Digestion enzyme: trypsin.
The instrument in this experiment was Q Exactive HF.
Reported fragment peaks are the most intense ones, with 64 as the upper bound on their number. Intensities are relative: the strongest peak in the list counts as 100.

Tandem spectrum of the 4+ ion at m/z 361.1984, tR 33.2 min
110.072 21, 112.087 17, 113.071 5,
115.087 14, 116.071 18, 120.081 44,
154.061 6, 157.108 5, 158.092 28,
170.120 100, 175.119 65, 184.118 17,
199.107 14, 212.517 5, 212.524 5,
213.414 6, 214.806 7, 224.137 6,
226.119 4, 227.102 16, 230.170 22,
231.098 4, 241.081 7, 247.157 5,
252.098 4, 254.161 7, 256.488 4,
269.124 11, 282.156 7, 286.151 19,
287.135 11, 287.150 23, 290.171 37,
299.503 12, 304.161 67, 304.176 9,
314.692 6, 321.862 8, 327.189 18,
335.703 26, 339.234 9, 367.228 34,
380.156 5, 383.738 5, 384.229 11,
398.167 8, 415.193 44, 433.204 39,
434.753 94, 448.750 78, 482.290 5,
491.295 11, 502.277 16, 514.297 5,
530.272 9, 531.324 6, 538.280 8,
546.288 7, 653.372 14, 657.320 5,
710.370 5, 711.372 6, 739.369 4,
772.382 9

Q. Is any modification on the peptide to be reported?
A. Yes, this peptide carries a TMT 6/10/11-plex tag on the N-terminus.

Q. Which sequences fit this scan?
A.
#1 (+229.16)-HFRPELEER	99%

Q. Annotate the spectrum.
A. y1 = 175.119, y2 = 304.161, y3 = 433.204, y4 = 546.288, y6 = 772.382, y8++ = 538.280, b1 = 367.228, b1++ = 184.118, b2 = 514.297, b3++ = 335.703, b3+++ = 224.137, b4++ = 384.229, b4+++ = 256.488, b5++ = 448.750, b5+++ = 299.503, y1-H2O = 157.108, y1-NH3 = 158.092, y2-H2O = 286.151, y2-NH3 = 287.135, y3-H2O = 415.193, y5-H2O = 657.320, b3-NH3 = 653.372, b3-NH3++ = 327.189, a1 = 339.234, int. PE-CO = 199.107, int. PE = 227.102, int. RP = 254.161, int. FR = 304.176, int. FRPE = 530.272, imm H = 110.072, imm R-NH3 = 112.087, imm F = 120.081, cleaved tag = 230.170

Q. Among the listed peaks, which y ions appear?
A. y1, y2, y3, y4, y6 and y8.

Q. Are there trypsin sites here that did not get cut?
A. None were missed.